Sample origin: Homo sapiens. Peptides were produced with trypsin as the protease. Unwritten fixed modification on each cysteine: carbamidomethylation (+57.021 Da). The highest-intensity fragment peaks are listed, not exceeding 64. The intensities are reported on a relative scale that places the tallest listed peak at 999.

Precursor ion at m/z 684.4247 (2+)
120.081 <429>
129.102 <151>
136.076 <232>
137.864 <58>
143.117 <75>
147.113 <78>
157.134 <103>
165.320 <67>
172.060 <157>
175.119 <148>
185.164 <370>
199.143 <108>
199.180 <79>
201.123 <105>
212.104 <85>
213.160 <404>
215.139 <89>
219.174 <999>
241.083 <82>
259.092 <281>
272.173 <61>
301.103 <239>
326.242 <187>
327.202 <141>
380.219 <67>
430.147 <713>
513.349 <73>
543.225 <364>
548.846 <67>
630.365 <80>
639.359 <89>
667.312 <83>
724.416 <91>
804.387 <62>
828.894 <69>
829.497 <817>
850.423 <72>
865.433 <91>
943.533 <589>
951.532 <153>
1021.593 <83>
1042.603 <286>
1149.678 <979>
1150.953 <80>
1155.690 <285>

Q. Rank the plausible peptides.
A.
1. LVLVNPSFLLPR, 99%

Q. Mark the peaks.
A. [(829.497, "y7"), (943.533, "y8"), (120.081, "F immonium"), (213.160, "b2"), (185.164, "a2"), (1042.603, "y9"), (1155.690, "y10"), (326.242, "b3"), (175.119, "y1"), (327.202, "int. LVN"), (272.173, "y2")]